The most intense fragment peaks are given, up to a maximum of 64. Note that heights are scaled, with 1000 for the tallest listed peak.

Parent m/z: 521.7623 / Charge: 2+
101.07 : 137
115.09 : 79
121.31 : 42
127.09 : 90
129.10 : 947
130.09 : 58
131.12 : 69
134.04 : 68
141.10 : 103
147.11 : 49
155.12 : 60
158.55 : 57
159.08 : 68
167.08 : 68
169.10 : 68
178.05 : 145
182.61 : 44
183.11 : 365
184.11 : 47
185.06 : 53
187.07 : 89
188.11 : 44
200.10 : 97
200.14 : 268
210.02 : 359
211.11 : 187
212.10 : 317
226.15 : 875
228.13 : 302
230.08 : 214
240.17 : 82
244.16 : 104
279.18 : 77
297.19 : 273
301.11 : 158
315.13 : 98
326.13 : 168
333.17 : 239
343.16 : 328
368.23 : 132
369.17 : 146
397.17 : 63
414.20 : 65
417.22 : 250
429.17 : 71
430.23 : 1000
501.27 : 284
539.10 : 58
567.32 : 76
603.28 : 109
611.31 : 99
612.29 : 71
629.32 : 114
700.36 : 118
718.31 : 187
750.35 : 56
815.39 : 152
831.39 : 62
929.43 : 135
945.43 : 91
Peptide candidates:
* LNDAQAPKAD (99%)
Modified residues: none
Elemental formula: C43H71N13O17
Calculated mass: 1041.5091 Da
Error: +0.9 ppm
Intensity explained: 45%
Backbone bonds with an ion: 8 of 9
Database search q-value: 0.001
From protein: Immunoglobulin G-binding protein A (spa, P38507)
Taxon: Staphylococcus aureus
Observed mass: 1041.510 Da
Peptide ends: one end was not made by the enzyme
Residues whose order the peaks leave open: K8-A9
Fragment annotation: 134.04 [y1] | 333.17 [y3] | 430.23 [y4] | 501.27 [y5] | 629.32 [y6] | 700.36 [y7] | 815.39 [y8] | 929.43 [y9] | 228.13 [b2] | 343.16 [b3] | 414.20 [b4] | 187.07 [y2-H2O] | 611.31 [y6-H2O] | 612.29 [y6-NH3] | 211.11 [b2-NH3] | 326.13 [b3-NH3] | 397.17 [b4-NH3] | 200.14 [a2] | 297.19 [internal APK] | 301.11 [internal NDA] | 315.13 [internal DAQ] | 368.23 [internal APKA] | 429.17 [internal NDAQ] | 101.07 [imm Q]

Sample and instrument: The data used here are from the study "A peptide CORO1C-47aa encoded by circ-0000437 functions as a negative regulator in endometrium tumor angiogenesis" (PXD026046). The biological source of the sample is Homo sapiens. Sample conditions: strain: HEC-1-B; material: cells; treatment: anti-HA immunoprecipitation. The proteins had been digested by trypsin. Tandem mass spectra were obtained on LTQ Orbitrap Elite by means of HCD fragmentation.